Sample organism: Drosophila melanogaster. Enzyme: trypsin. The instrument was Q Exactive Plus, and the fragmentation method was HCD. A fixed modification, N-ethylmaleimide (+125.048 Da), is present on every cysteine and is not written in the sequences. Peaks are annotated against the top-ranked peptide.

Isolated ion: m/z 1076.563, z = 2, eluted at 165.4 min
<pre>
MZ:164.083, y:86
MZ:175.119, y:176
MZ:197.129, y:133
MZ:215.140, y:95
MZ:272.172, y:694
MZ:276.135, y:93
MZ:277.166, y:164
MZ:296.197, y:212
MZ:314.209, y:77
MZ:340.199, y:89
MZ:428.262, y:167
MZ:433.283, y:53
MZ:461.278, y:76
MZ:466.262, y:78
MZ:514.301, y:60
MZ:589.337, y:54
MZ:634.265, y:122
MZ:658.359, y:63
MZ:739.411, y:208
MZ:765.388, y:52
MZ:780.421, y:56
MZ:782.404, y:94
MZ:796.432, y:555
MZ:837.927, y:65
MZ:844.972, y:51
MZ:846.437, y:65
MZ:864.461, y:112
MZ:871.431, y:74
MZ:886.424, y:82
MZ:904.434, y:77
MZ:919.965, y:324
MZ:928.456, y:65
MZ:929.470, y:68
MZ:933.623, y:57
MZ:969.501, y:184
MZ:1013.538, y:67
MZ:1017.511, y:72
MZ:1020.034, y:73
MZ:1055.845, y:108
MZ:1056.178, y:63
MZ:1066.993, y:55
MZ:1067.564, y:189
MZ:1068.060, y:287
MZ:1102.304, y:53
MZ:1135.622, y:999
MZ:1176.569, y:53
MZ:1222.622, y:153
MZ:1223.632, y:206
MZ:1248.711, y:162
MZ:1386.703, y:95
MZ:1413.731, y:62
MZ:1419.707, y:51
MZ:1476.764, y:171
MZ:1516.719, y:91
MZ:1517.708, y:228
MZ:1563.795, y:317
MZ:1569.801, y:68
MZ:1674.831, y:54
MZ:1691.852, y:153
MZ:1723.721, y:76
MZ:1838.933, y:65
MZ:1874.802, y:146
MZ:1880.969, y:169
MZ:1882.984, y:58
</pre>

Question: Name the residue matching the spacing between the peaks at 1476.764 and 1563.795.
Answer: Observed difference: 87.031. Matching residue: serine (S). Residue mass: 87.032.

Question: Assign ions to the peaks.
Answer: 175.12 (y1), 272.17 (y2), 514.30 (y4), 739.41 (y7), 796.43 (y8), 1135.62 (y11), 1248.71 (y12), 1476.76 (y13), 1563.80 (y14), 782.40 (y14++), 1691.85 (y15), 846.44 (y15++), 1838.93 (y16), 919.97 (y16++), 969.50 (y17++), 1020.03 (y18++), 215.14 (b2), 314.21 (b3), 461.28 (b4), 589.34 (b5), 904.43 (b7), 1017.51 (b8), 1413.73 (b12), 1880.97 (b17), 1674.83 (y15-NH3), 837.93 (y15-NH3++), 197.13 (b2-H2O), 296.20 (b3-H2O), 658.36 (b6-H2O), 886.42 (b7-H2O), 433.28 (a4), 1067.56 (p-H2O++), 1068.06 (p-NH3++), 276.14 (int FQ), 340.20 (int PNK)

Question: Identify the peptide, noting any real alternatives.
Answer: ITVFQSCLPNKGPGALEPR, probability 99%

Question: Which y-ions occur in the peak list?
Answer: y1, y2, y4, y7, y8, y11, y12, y13, y14, y15, y16, y17 and y18.

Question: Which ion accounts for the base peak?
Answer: The signal at m/z 1135.622 is annotated y11: the last 11 residues (PNKGPGALEPR), charge 1+.

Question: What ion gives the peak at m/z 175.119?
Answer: The peak at m/z 175.119 comes from y1, that is, the last residue (R), charge 1+.